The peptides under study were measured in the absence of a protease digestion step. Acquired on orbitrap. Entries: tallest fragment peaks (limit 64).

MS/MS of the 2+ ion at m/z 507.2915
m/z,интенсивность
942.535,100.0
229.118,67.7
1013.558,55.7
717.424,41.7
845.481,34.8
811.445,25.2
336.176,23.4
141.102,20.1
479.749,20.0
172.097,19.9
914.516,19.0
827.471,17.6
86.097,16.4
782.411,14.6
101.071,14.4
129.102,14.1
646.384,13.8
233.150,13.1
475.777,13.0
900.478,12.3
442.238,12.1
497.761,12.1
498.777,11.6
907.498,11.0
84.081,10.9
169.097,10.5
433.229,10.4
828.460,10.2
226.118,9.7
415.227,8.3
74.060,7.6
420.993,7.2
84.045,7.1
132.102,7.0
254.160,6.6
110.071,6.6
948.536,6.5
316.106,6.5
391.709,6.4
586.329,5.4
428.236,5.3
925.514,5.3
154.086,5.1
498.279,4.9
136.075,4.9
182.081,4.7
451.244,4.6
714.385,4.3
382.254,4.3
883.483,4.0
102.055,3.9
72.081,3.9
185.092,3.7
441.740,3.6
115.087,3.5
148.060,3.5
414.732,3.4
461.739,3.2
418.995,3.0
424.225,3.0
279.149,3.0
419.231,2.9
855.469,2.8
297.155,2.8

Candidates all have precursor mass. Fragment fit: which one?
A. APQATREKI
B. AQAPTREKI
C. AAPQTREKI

A, i.e. APQATREKI. Series b and y, matched ions: 8 for A, 4 for B and 4 for C.

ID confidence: firm
Ions assigned: imm T = 74.060 | imm E-H2O = 84.045 | imm K-NH3 = 84.081 | imm L/I = 86.097 | imm Q = 101.071 | imm E = 102.055 | y1 = 132.102 | a2 = 141.102 | b2 = 169.097 | b3 = 297.155 | y7-NH3^2 = 414.732 | b8-NH3^2 = 433.229 | b8^2 = 441.740 | precursor-H2O^2 = 498.279 | precursor-NH3^2 = 498.777 | y5 = 646.384 | y6 = 717.424 | y7-H2O = 827.471 | y7-NH3 = 828.460 | y7 = 845.481 | y8-NH3 = 925.514 | y8 = 942.535